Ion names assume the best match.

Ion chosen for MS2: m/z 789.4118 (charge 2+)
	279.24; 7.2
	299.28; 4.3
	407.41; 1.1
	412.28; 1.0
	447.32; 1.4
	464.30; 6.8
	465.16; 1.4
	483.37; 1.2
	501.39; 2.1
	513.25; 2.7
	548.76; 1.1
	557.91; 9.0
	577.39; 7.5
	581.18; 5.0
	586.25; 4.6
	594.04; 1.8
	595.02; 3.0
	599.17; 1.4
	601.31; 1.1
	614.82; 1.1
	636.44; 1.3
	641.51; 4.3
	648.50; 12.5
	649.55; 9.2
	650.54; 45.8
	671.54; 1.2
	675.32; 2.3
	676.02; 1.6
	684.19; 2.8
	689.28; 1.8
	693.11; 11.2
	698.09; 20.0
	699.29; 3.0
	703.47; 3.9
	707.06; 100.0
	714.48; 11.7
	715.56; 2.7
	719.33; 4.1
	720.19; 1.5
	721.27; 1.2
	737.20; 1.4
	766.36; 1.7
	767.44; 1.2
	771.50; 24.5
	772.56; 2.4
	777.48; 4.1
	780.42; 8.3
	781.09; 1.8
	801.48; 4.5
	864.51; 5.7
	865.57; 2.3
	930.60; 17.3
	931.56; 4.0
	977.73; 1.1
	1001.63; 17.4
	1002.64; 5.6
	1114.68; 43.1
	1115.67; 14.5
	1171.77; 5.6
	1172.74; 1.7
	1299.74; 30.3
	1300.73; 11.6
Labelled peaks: 279.24: y(2); 464.30: y(4); 577.39: y(5); 648.50: y(6); 777.48: y(7); 864.51: y(8); 714.48: b(6); 801.48: b(7); 930.60: b(8); 1001.63: b(9); 501.39: b(9) 2+; 1114.68: b(10); 557.91: b(10) 2+; 1171.77: b(11); 1299.74: b(12); 650.54: b(12) 2+; 707.06: b(13) 2+; 698.09: b(13)-H2O 2+; 780.42: parent-H2O 2+; 465.16: y(4) M+1; 715.56: b(6) M+1; 865.57: y(8) M+1; 931.56: b(8) M+1; 1002.64: b(9) M+1; 1115.67: b(10) M+1; 1172.74: b(11) M+1; 1300.73: b(12) M+1
Possible identities:
#1 DLSRELSEALGQIF: 0.99
PTMs: none; Elemental formula: C69H112N18O24; Theoretical neutral mass: 1576.8097 Da; Precursor mass error: -0.4 ppm; Matched intensity: 78%; Bond coverage: 8 of 13; Taxon: Homo sapiens

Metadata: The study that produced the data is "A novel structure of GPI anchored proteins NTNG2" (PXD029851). Sample from Homo sapiens. The study examines which ethanolamine-phosphate on the GPI glycan (on the second or third mannose) bridges the GPI-anchored protein NTNG2. HA-tagged NTNG2 expressed in Expi293F cells was released by PI-PLC, purified, and its C-terminal GPI-linked peptide was characterised by LC-MS/MS. A single run is deposited. The sample: strain: Expi293F; material: purified protein from PI-PLC-released cell supernatant; genotype: transient expression of HA-NTNG2; extract: HA affinity purification, in-gel chymotrypsin digest. Proteins were digested with chymotrypsin. These spectra were measured on LTQ Orbitrap Velos. MS2 resolution: low (0.5 m/z tolerance).